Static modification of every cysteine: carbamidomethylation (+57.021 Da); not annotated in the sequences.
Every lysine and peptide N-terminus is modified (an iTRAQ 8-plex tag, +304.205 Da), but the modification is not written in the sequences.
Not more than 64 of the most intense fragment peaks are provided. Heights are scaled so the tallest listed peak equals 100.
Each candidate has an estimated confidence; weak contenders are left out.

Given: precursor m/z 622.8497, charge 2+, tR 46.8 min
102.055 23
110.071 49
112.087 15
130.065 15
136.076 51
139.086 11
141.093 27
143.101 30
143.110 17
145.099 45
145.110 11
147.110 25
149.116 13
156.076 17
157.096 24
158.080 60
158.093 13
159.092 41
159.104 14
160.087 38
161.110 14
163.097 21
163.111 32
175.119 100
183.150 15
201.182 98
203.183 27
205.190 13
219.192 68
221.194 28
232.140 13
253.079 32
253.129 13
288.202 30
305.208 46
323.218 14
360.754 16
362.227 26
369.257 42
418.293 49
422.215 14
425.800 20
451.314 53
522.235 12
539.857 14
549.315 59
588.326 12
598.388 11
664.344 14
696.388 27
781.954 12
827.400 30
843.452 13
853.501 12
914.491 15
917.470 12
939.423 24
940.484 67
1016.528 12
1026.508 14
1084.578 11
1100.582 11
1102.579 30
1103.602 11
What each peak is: 175.119 y1 +R; 232.140 y2 +G; 549.315 y5 +FAV; 664.344 y6 +D; 827.400 y7 +Y; 418.293 b1 +L; 696.388 b3 +YD; 843.452 b4 +F; 914.491 b5 +A; 158.093 y1-17; 112.087 imm R-17; 136.076 imm Y
Rank 1: LYDFAVGR - near certain, 99%
Modifications: only the fixed ones
Elemental formula: C51[13C]7H89N14[15N]O15
Cleavages seen: 7 of 7
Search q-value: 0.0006
Order not shown by the fragments: none

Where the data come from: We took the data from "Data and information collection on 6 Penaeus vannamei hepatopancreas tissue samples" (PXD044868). The sample is from Penaeus vannamei. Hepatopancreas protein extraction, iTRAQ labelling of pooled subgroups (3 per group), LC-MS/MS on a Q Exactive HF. Experimental condition: material: hepatopancreas; treatment: white spot syndrome virus infection; time: 12 h post infection. For digestion, trypsin was used. MS used: Q Exactive HF.